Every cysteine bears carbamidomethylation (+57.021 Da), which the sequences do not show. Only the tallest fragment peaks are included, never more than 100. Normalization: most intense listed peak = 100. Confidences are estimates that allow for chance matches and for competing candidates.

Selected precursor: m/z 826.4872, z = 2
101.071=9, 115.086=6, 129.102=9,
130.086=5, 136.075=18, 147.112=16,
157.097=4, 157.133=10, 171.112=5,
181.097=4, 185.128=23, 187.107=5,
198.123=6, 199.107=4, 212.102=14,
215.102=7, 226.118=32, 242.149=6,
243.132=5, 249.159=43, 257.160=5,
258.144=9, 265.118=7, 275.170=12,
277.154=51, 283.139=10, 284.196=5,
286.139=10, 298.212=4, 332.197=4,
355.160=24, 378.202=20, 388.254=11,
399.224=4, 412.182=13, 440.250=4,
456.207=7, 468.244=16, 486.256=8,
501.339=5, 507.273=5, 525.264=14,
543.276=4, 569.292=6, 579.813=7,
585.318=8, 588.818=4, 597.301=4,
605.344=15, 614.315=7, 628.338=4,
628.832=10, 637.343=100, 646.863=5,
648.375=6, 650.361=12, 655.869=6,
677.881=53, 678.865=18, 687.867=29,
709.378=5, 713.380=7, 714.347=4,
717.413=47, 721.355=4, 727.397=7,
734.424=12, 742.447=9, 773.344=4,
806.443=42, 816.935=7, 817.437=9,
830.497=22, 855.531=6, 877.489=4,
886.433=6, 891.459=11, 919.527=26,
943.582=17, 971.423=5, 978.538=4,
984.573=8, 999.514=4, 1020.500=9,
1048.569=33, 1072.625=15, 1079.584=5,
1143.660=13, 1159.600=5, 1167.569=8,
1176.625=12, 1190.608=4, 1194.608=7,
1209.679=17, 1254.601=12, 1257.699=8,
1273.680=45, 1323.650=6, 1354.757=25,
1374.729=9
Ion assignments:
ion	m/z
y1	147.112
y5	507.273
y7	717.413
y8	830.497
y9	943.582
y10	1072.625
y11	1143.660
y12	1257.699
y13	1354.757
y13²⁺	677.881
y14²⁺	734.424
b2	185.128
b3	298.212
y1-H2O	129.102
y1-NH3	130.086
a2	157.133
internal PNA	283.139
internal PNAE	412.182
internal PNAEI	525.264
Sequence: ALLPNAEIIPISATTK
Assignment confidence: secure
Other contenders: none found
Molecular formula: C75H130N18O23; Error: +2.6 ppm; Share of listed intensity explained: 25%; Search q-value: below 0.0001; Observed mass: 1650.960 Da; Residues whose order the peaks leave open: A1-L2, P10-I11, S12-T15
Likely also present: LYTPQEISAM(+15.99)ILQK/2 at m/z 825.94, with y2 275.170, b2 277.154, b3 378.202, y3 388.254, y4 501.339, y5 648.375, y7 806.443, y8 919.527, y9 1048.569, y10 1176.625, y11 1273.680, y12 1374.729

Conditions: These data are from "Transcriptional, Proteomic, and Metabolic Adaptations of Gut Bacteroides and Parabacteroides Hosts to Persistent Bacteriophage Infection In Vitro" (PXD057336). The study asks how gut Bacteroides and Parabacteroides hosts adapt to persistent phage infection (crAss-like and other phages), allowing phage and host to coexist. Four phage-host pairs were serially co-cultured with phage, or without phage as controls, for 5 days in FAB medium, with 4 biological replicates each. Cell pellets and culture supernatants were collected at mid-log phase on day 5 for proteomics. Proteins were proteolysed with trypsin. Peptides were fragmented with HCD and the spectra were recorded on Orbitrap Exploris 480.